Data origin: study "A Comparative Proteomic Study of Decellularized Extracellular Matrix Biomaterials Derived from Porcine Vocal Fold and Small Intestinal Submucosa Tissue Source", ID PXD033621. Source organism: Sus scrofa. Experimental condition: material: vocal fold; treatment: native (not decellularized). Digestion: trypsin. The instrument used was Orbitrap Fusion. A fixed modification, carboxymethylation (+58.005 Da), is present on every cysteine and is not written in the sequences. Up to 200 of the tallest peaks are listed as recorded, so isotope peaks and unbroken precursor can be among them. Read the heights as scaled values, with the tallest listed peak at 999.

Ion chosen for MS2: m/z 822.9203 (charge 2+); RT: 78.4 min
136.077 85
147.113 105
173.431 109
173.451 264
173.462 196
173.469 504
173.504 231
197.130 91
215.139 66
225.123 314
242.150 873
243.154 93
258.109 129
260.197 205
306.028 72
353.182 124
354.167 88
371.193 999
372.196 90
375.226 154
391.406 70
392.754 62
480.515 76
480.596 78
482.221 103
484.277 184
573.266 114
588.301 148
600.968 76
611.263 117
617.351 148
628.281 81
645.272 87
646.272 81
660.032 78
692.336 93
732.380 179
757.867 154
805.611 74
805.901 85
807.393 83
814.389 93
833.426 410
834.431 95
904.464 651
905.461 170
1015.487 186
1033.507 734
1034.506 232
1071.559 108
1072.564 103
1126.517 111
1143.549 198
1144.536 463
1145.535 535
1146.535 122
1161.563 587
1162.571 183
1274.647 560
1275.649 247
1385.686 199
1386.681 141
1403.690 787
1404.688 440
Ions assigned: [(147.113, "y1"), (225.123, "b2-NH3"), (242.150, "b2"), (243.154, "b2 iso1"), (258.109, "int QE"), (260.197, "y2"), (353.182, "b3-H2O"), (354.167, "b3-NH3"), (371.193, "b3"), (372.196, "b3 iso1"), (375.226, "y3"), (484.277, "b4"), (617.351, "y5"), (732.380, "y6"), (757.867, "y13-NH3^2"), (833.426, "y7"), (834.431, "y7 iso1"), (904.464, "y8"), (905.461, "y8 iso1"), (1015.487, "y9-H2O"), (1033.507, "y9"), (1034.506, "y9 iso1"), (1143.549, "y10-H2O"), (1144.536, "y10-NH3"), (1145.535, "y10-NH3 iso1"), (1146.535, "y10-NH3 iso2"), (1161.563, "y10"), (1162.571, "y10 iso1"), (1274.647, "y11"), (1275.649, "y11 iso1"), (1385.686, "y12-H2O"), (1386.681, "y12-H2O iso1"), (1403.690, "y12"), (1404.688, "y12 iso1")]
Top hit: LQELQEATDELDLK, probability 0.99
Modifications: none
Molecular formula: C70H117N17O28
Calculated mass: 1643.8254 Da
Precursor mass error: +0.4 ppm
Bonds covered: 11 of 13
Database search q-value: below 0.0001
Neutral mass: 1643.826 Da